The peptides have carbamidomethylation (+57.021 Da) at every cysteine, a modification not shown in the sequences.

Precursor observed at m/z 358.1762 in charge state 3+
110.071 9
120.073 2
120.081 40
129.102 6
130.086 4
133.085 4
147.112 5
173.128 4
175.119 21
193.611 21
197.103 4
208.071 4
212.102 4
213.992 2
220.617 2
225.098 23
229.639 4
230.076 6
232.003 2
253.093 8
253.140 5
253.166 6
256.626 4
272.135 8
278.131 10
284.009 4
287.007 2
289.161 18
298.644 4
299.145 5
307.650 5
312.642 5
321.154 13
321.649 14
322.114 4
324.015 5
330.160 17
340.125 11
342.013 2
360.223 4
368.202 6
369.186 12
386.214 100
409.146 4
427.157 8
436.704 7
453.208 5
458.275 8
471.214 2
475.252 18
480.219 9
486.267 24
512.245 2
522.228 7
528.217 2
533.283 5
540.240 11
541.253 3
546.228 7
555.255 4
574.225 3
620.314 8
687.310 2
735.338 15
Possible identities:
- ISHDSFPNR, probability 99%
PTMs: none
Calculated monoisotopic mass: 1071.5098 Da
Error: -2.8 ppm
Matched intensity: 63%
Measured neutral mass: 1071.507 Da
Order not shown by the fragments: none
Peak identities:
110.071  imm. H
120.081  imm. F
173.128  a2
175.119  y1
193.611  y3^2+
197.103  int. SH-28
212.102  int. PN
225.098  int. SH
253.093  int. HD
272.135  y2-17
289.161  y2
322.114  int. SHD-18
340.125  int. SHD
368.202  y3-18
369.186  y3-17
386.214  y3
427.157  int. SHDS
436.704  y7^2+
453.208  b4
471.214  y8-18^2+
480.219  y8^2+
512.245  a5
522.228  b5-18
533.283  y4
540.240  b5
620.314  y5
687.310  b6
735.338  y6

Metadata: In terms of species, the sample is from Homo sapiens. Which fragmentation method? HCD.